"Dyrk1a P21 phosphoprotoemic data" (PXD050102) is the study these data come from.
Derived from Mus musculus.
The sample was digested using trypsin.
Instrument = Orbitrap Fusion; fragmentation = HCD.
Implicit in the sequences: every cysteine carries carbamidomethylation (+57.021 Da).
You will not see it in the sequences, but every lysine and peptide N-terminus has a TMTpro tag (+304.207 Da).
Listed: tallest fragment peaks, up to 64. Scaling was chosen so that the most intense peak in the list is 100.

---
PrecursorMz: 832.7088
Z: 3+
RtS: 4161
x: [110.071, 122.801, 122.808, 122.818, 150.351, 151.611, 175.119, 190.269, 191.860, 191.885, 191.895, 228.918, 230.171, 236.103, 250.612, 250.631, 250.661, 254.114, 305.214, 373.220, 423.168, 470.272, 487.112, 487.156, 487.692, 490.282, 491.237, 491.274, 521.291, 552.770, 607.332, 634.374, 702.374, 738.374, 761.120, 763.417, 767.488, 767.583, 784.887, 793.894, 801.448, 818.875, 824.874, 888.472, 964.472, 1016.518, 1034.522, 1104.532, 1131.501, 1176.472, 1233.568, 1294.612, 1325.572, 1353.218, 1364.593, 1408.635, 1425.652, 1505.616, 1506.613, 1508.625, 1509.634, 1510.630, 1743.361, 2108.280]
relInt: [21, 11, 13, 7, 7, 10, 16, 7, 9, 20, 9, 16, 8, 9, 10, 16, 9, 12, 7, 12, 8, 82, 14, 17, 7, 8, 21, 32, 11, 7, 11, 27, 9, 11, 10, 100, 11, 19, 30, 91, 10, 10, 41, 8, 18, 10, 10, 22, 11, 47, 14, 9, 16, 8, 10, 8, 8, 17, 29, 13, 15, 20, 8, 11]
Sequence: ESLEPSSMEAS[Phospho]PEMHPPTR
Match confidence: confident, 99%
Molecular formula: C95[13C]7H164N25[15N]2O39PS2; Theoretical neutral mass: 2495.1034 Da; Matched intensity: 34%; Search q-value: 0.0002; Neutral mass: 2495.105 Da; Residues whose order the peaks leave open: E1-S2, P5-E9, A10-S11, P12-E13, P17-T18
Labelled peaks:
110.071,imm. H
175.119,y1
305.214,tag ion
373.220,y3
470.272,y4
521.291,b2
552.770,y10-H3PO4^2+
607.332,y5
634.374,b3
738.374,y6
763.417,b4
964.472,y8
1016.518,b7-H2O
1104.532,y10-H3PO4
1233.568,y11-H3PO4
1294.612,b9